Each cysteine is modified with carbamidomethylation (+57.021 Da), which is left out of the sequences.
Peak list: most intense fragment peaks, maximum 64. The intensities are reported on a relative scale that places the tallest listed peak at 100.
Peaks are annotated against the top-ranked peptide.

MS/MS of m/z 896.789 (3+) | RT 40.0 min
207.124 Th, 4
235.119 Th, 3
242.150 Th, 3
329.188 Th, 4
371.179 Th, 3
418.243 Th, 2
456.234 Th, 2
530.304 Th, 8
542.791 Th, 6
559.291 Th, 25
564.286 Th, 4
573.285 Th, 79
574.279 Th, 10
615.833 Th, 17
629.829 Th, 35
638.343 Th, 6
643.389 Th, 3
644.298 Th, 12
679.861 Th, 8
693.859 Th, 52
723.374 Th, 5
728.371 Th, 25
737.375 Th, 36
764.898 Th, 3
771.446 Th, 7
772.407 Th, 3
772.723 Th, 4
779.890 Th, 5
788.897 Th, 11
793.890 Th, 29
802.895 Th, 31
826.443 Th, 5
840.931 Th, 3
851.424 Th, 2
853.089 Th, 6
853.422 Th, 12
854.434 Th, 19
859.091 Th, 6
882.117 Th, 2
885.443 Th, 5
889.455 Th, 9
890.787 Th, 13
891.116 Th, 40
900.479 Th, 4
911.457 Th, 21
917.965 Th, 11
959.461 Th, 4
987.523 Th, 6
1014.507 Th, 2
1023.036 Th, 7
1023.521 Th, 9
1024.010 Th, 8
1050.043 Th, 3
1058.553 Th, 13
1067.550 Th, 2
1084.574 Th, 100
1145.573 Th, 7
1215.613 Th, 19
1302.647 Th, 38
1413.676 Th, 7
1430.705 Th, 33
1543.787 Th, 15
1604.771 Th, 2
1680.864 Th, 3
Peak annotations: 530.304 = y_4; 643.389 = y_5; 771.446 = y_6; 987.523 = y_8; 1084.574 = y_9; 542.791 = y_9^2; 1215.613 = y_10; 1302.647 = y_11; 1430.705 = y_12; 1543.787 = y_13; 840.931 = y_14^2; 889.455 = y_15^2; 917.965 = y_16^2; 1023.036 = y_18^2; 1058.553 = y_19^2; 644.298 = b_6; 371.179 = b_7^2; 854.434 = b_8; 911.457 = b_9; 456.234 = b_9^2; 1145.573 = b_11; 573.285 = b_11^2; 629.829 = b_12^2; 693.859 = b_13^2; 737.375 = b_14^2; 1604.771 = b_15; 802.895 = b_15^2; 851.424 = b_16^2; 959.461 = b_18^2; 242.150 = y_2-18; 1067.550 = y_9-17; 1413.676 = y_12-17; 1050.043 = y_19-17^2; 564.286 = b_11-18^2; 728.371 = b_14-18^2; 793.890 = b_15-18^2; 826.443 = a_8; 890.787 = precursor-18^3; 891.116 = precursor-17^3; 207.124 = int(PH-28); 235.119 = int(PH)
Proposed peptides: {"ATREDAPIGPHLQSMPSEQIRNQL": "99%"}
Share of listed intensity explained: 82%
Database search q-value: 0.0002
Protein match: Eukaryotic translation initiation factor 3 subunit A (EIF3A, Q14152)
Organism: Homo sapiens
Stretches of unproven order: A1-D5, S17-E18, R21-L24

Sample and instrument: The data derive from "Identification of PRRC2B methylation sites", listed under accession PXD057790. Material from Homo sapiens was analysed. Sample conditions: strain: HEK 293T; extract: chymotrypsin digest. Digestion of the proteins employed chymotrypsin. Instrument: Q Exactive, HCD.